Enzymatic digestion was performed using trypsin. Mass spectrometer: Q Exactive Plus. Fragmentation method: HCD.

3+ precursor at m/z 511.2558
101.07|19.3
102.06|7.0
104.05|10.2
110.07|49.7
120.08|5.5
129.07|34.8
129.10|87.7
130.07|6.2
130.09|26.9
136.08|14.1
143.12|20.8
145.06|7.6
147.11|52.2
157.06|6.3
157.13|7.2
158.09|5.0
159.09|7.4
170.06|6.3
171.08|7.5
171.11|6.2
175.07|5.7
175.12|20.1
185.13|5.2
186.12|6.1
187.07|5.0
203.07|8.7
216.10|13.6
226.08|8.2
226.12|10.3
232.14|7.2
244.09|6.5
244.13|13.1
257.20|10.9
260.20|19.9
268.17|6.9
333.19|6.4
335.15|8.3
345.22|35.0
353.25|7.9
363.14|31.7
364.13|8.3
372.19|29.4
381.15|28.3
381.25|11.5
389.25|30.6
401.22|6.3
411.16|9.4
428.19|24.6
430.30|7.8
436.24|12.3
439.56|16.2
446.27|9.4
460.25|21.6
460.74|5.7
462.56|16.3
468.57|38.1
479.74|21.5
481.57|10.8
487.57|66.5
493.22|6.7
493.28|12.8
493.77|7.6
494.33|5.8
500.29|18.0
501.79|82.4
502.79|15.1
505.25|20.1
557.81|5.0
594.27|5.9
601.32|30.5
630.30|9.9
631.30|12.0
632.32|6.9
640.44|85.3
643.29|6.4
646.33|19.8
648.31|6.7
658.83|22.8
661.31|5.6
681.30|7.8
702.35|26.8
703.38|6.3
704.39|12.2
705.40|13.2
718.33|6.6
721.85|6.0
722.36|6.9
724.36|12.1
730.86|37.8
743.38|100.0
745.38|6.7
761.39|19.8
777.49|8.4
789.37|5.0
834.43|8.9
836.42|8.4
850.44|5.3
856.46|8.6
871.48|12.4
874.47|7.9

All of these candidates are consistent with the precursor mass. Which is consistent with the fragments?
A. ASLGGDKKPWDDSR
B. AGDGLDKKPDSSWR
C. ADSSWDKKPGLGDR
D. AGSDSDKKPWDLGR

Selected: D, AGSDSDKKPWDLGR.

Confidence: very high, 99%
Peak identities: 175.12 y_1 +R | 232.14 y_2 +G | 345.22 y_3 +L | 460.25 y_4 +D | 646.33 y_5 +W | 743.38 y_6 +P | 372.19 y_6^2 | 871.48 y_7 +K | 436.24 y_7^2 | 500.29 y_8^2 +K | 557.81 y_9^2 +D | 601.32 y_10^2 +S | 658.83 y_11^2 +D | 439.56 y_11^3 | 702.35 y_12^2 +S | 468.57 y_12^3 | 730.86 y_13^2 +G | 487.57 y_13^3 | 129.07 b_2 +AG | 216.10 b_3 +S | 789.37 b_8 | 594.27 b_11^2 +PWD | 158.09 y_1-17 | 721.85 y_13-18^2 | 101.07 a_2 | 505.25 prec-18^3 | 159.09 immonium W | 722.36 y_13-18^2 iso1